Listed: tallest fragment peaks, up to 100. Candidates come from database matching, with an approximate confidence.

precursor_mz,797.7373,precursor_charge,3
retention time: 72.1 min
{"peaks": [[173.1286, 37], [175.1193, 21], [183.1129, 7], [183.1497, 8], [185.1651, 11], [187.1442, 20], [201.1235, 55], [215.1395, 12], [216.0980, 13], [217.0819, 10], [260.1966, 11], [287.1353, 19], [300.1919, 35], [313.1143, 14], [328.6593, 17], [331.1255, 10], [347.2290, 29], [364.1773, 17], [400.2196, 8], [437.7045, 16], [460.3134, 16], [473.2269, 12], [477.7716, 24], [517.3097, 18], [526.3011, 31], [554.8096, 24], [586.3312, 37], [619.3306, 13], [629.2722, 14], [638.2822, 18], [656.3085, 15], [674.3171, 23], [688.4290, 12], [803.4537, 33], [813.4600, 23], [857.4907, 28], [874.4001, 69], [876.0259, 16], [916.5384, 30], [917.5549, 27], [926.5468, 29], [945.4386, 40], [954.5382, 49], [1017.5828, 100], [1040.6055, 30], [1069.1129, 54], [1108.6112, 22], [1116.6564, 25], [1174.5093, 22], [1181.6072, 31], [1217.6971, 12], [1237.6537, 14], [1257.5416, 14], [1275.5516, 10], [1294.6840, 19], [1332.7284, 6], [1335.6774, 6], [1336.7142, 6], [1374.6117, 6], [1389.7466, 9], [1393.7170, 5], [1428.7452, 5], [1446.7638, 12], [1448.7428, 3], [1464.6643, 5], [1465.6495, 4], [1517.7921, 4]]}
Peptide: RSASANSAEAGGDTVTLDDILSLK, confident, 99%
Elemental formula: C98H167N29O40
Intensity explained: 54%
Cleavages seen: 14 of 23
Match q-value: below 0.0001
Protein match: Transcription factor 20 (Tcf20, Q9EPQ8)
Order taken from the database: R1-S7, A8-E9, D19-I20, L23-K24
Labelled peaks: internal-TV-CO 173.1286; internal-TV-H2O 183.1129; internal-TL-CO 187.1442; internal-TV 201.1235; internal-TL 215.1395; internal-DT 217.0819; y2 260.1966; b7-H2O++ 328.6593; internal-GGDT 331.1255; y3 347.2290; b8-H2O++ 364.1773; b9++ 437.7045; y4 460.3134; b10++ 473.2269; b14-H2O++ 629.2722; b14++ 638.2822; b7-H2O 656.3085; b7 674.3171; y6 688.4290; y7 803.4537; b9 874.4001; y8 916.5384; b10 945.4386; y9 1017.5828; y10 1116.6564; b13 1174.5093; y11 1217.6971; b14-H2O 1257.5416; b14 1275.5516; y12 1332.7284; b15 1374.6117; y13 1389.7466; y14-H2O 1428.7452; y14 1446.7638; y15 1517.7921

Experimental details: The sample analysed here came from Mus musculus. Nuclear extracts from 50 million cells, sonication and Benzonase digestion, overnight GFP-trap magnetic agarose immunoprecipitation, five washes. Sample conditions: material: nuclear extract; extract: GFP-trap immunoprecipitate. Protease for the digest: trypsin. Acquired on Q Exactive HF-X with HCD.